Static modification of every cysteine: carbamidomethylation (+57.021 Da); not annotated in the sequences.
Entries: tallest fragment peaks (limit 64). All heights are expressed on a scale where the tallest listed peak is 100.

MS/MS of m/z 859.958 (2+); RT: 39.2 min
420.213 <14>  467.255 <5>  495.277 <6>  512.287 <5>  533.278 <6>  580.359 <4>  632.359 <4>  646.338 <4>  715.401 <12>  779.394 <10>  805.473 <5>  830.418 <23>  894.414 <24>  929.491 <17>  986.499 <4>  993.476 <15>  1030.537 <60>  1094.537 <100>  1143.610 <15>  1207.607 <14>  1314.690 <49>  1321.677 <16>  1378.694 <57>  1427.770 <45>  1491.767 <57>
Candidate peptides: {"VQLGNITVDM(+15.99)VIGGMR": "98%"}
Mods: oxidation on M10
Monoisotopic mass: 1717.8855 Da
Intensity explained: 88%
Bonds covered: 10 of 15
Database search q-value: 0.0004
Marked peaks:
m/z 1094.537: y10
m/z 1030.537: y10-CH4SO
m/z 1491.767: y14
m/z 1378.694: y13
m/z 1314.690: y13-CH4SO
m/z 1427.770: y14-CH4SO
m/z 894.414: y8
m/z 830.418: y8-CH4SO
m/z 929.491: y9-CH4SO
m/z 1321.677: y12
m/z 993.476: y9
m/z 1207.607: y11
m/z 779.394: y7
m/z 533.278: y5
m/z 512.287: b5
m/z 632.359: y6

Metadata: Taxon: Arabidopsis thaliana. Conditions of this sample: strain: Col-0; time: 2.5 weeks growth; medium: soil, 16 hour photoperiod. enzyme=trypsin. For these measurements the instrument was Q Exactive.